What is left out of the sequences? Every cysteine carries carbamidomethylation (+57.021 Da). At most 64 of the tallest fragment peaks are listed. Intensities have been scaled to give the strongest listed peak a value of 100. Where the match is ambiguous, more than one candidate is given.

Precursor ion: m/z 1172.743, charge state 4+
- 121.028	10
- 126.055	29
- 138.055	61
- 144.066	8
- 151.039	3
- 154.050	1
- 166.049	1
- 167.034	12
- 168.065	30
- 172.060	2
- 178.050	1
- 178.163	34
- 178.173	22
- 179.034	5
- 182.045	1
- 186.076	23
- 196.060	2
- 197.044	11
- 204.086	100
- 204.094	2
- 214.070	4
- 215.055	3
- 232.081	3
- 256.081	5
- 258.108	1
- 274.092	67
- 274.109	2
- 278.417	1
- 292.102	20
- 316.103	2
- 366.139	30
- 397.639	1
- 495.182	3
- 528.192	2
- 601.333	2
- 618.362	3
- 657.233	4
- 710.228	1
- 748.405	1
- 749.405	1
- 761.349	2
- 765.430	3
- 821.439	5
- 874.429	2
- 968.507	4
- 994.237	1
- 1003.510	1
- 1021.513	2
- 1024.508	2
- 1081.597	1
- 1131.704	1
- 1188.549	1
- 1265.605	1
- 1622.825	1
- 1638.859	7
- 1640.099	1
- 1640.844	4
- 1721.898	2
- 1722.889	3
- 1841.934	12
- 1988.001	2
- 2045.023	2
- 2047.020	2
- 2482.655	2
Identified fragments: 138.055 (HexNAc fragment), 144.066 (HexNAc fragment), 168.065 (HexNAc-2H2O), 186.076 (HexNAc-H2O), 204.086 (HexNAc), 258.108 (QE internal), 274.092 (NeuAc-H2O), 292.102 (NeuAc), 366.139 (HexHexNAc), 528.192 (Hex2HexNAc), 601.333 (y5-NH3), 618.362 (y5), 657.233 (HexHexNAcNeuAc), 748.405 (y6-NH3), 749.405 (y6-NH3 isotope), 761.349 (b7), 765.430 (y6), 874.429 (b8), 1003.510 (b9-H2O), 1021.513 (b9), 1265.605 (b11), 1638.859 (Y0), 1841.934 (Y1), 1988.001 (Y1+Fuc), 2045.023 (Y2)
Peptide call: MTQESALIFPFLN(+3048.08)K with an M+1 precursor - 90%
Formula: C193H308N26O104S | Calculated mass: 4685.9332 Da | Intensity explained: 67% | Bond coverage: 4 of 13 | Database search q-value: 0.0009 | Order not fixed by the main ion series: M1-L7, P10-F11, L12-K14

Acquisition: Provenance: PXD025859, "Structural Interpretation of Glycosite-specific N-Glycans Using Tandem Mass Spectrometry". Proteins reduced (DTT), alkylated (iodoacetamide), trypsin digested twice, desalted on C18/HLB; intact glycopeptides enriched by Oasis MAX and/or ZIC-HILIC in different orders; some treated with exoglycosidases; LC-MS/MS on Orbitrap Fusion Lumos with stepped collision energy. Digestion: trypsin. Acquisition: HCD on Orbitrap Fusion Lumos.